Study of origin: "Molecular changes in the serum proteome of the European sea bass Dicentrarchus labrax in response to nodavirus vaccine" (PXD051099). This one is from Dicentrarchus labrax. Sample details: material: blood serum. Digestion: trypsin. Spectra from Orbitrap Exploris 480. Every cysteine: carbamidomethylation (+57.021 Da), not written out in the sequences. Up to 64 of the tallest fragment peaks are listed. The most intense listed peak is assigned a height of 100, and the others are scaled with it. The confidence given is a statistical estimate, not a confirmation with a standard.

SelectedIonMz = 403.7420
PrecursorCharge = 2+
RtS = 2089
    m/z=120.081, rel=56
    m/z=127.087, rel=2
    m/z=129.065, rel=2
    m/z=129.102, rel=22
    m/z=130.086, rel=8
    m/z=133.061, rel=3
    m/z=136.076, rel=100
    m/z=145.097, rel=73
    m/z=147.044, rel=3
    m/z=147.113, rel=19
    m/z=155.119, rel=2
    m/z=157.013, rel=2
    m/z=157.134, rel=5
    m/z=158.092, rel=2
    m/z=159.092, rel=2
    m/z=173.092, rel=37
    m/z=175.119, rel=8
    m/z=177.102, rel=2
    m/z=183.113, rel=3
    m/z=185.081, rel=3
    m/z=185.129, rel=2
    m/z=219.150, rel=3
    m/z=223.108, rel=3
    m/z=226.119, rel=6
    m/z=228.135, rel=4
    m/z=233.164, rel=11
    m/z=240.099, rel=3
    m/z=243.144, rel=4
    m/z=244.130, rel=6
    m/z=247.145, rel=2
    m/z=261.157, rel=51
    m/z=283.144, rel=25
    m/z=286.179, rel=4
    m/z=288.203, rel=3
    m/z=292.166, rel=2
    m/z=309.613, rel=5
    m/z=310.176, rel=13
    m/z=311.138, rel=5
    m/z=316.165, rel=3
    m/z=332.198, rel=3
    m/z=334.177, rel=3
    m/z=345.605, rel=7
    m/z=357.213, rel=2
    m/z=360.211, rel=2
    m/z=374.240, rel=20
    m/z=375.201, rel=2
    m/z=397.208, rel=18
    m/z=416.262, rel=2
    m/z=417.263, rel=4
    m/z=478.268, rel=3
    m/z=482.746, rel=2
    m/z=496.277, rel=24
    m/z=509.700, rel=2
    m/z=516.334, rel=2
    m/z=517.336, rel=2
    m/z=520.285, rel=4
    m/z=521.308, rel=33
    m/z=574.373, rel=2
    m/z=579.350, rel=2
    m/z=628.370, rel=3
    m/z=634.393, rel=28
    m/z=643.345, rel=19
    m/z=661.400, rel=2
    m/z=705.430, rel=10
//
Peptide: TAIFINK [99%]
Calculated monoisotopic mass: 805.4698 Da | Precursor error: -0.4 ppm | Intensity explained: 58% | Backbone bonds with an ion: 6 of 6 | Protein: Cystatin fetuin-B-type domain-containing protein (A0A8P4G3X5) | Species: Dicentrarchus labrax | Precursor neutral mass: 805.469 Da | Stretches of unproven order: none
Peak identities: [(147.113, "y1"), (261.157, "y2"), (374.240, "y3"), (521.308, "y4"), (634.393, "y5"), (705.430, "y6"), (173.092, "b2"), (286.179, "b3"), (129.102, "y1-H2O"), (130.086, "y1-NH3"), (243.144, "y2-H2O"), (244.130, "y2-NH3"), (357.213, "y3-NH3"), (643.345, "b6-NH3"), (145.097, "a2"), (157.134, "int AI-CO"), (185.129, "int AI"), (228.135, "int IN"), (332.198, "int AIF"), (375.201, "int FIN"), (120.081, "imm(F)")]